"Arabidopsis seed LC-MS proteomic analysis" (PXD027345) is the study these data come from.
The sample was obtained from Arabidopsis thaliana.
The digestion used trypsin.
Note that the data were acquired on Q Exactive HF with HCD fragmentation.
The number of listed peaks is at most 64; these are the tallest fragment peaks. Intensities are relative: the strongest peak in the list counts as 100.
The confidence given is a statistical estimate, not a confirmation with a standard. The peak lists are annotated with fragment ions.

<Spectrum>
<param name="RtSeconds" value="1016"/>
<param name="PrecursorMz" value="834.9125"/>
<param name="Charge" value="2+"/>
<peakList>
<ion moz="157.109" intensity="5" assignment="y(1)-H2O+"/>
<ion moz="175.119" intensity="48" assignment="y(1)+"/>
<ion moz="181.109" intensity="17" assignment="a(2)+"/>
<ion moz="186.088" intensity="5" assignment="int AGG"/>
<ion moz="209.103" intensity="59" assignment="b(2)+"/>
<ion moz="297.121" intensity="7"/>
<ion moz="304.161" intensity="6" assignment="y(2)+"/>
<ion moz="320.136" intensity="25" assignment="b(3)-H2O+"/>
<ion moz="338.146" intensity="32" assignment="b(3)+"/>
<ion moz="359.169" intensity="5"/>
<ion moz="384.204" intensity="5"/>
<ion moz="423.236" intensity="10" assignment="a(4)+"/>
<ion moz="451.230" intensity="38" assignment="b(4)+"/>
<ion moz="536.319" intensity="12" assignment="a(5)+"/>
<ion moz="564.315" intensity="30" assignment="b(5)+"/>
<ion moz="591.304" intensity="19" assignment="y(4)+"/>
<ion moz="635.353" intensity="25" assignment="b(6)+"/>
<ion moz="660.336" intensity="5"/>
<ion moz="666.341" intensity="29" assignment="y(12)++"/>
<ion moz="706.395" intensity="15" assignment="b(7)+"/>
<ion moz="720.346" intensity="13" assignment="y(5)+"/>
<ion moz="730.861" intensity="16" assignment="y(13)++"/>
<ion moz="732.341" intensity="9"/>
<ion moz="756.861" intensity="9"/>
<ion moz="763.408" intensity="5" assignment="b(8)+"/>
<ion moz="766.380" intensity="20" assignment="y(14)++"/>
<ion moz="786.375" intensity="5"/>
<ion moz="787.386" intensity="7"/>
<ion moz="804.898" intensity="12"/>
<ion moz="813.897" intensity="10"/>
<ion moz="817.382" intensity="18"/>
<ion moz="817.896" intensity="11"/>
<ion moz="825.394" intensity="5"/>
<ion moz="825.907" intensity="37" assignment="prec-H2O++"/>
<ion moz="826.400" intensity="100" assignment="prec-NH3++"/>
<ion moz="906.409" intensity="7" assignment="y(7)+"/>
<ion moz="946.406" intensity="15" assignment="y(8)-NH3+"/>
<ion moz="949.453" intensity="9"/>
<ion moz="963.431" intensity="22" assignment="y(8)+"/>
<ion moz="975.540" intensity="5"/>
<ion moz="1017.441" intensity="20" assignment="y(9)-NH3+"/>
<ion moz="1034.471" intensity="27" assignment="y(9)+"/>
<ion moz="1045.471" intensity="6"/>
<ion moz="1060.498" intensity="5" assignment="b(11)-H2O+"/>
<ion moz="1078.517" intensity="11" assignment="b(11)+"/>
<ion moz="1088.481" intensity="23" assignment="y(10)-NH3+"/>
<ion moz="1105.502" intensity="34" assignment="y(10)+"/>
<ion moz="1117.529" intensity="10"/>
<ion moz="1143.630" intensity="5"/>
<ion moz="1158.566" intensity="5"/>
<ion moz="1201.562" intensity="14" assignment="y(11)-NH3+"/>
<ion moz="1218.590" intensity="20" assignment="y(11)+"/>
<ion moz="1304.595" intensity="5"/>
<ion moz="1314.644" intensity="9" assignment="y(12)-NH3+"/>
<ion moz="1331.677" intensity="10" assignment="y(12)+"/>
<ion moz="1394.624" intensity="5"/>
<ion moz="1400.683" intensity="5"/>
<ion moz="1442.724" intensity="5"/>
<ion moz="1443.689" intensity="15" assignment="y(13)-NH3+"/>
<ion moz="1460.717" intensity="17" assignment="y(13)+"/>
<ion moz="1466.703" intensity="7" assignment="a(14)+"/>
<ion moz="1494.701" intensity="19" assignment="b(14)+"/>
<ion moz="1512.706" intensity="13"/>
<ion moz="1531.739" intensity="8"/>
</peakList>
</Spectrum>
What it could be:
  HAELLAAGGEEMRER (very high)
Formula: C68H113N23O24S
Calculated mass: 1667.8050 Da
Precursor error: +3.3 ppm
Matched intensity: 82%
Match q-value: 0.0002
Residues the ladder does not order: G9-E10, M12-R13